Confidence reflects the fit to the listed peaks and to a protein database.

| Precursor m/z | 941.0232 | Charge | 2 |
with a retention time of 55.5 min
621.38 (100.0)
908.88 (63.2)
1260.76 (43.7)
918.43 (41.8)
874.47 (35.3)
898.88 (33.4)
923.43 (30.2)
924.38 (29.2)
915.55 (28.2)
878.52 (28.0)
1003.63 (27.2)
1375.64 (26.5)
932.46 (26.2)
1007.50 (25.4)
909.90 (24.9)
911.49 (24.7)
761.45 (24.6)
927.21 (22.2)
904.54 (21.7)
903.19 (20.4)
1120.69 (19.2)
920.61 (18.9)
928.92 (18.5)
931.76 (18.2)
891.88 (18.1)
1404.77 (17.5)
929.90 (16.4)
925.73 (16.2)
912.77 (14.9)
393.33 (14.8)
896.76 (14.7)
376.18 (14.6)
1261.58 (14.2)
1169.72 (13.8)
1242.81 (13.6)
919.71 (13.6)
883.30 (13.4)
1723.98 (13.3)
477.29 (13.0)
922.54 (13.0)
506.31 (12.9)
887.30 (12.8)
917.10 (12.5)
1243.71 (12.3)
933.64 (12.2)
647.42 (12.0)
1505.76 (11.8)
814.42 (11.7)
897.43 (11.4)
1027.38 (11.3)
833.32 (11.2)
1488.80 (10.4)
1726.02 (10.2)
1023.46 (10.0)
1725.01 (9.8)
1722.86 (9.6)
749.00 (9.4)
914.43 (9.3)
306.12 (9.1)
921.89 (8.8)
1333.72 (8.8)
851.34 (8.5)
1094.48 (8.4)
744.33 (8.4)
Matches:
1. [+229.1629]-YIDQEELNK[+42.0106]TK[+229.1629] [0.99]
Modified residues: a TMT 6/10/11-plex tag on the N-terminus, acetylation on K9 and a TMT 6/10/11-plex tag on K11 | Molecular formula: C78[13C]8H139N17[15N]2O27 | Theoretical neutral mass: 1880.0297 Da | Explained intensity: 36% | Cleavages seen: 9 of 10 | Measured neutral mass: 1880.032 Da
Annotated peaks:
621.38 (100.0) = b3
908.88 (63.2) = unassigned
1260.76 (43.7) = y8
918.43 (41.8) = unassigned
874.47 (35.3) = y5
898.88 (33.4) = unassigned
923.43 (30.2) = unassigned
924.38 (29.2) = unassigned
915.55 (28.2) = unassigned
878.52 (28.0) = b5
1003.63 (27.2) = y6
1375.64 (26.5) = y9
932.46 (26.2) = unassigned
1007.50 (25.4) = b6
909.90 (24.9) = unassigned
911.49 (24.7) = unassigned
761.45 (24.6) = y4
927.21 (22.2) = unassigned
904.54 (21.7) = unassigned
903.19 (20.4) = unassigned
1120.69 (19.2) = b7
920.61 (18.9) = unassigned
928.92 (18.5) = unassigned
931.76 (18.2) = unassigned
891.88 (18.1) = unassigned
1404.77 (17.5) = b9
929.90 (16.4) = unassigned
925.73 (16.2) = unassigned
912.77 (14.9) = unassigned
393.33 (14.8) = b1
896.76 (14.7) = unassigned
376.18 (14.6) = y1
1261.58 (14.2) = y8+i
1169.72 (13.8) = unassigned
1242.81 (13.6) = unassigned
919.71 (13.6) = unassigned
883.30 (13.4) = unassigned
1723.98 (13.3) = unassigned
477.29 (13.0) = y2
922.54 (13.0) = unassigned
506.31 (12.9) = b2
887.30 (12.8) = unassigned
917.10 (12.5) = unassigned
1243.71 (12.3) = unassigned
933.64 (12.2) = unassigned
647.42 (12.0) = y3
1505.76 (11.8) = b10
814.42 (11.7) = unassigned
897.43 (11.4) = unassigned
1027.38 (11.3) = unassigned
833.32 (11.2) = unassigned
1488.80 (10.4) = y10
1726.02 (10.2) = unassigned
1023.46 (10.0) = unassigned
1725.01 (9.8) = unassigned
1722.86 (9.6) = unassigned
749.00 (9.4) = unassigned
914.43 (9.3) = unassigned
306.12 (9.1) = unassigned
921.89 (8.8) = unassigned
1333.72 (8.8) = unassigned
851.34 (8.5) = unassigned
1094.48 (8.4) = unassigned
744.33 (8.4) = unassigned

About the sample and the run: organism=Homo sapiens. Conditions of this sample: material: cells; health: high grade serous ovarian cancer; extract: acetyl-lysine peptide enrichment (acetylome); multiplexed conditions: cell line pairs (platinum-sensitive and resistant), carboplatin 8 h, 24 h or vehicle, plus bridge channel. Digestion was done with trypsin. Measured on Orbitrap Fusion (CID). Fragments were measured at unit resolution, so match them within 0.5 m/z.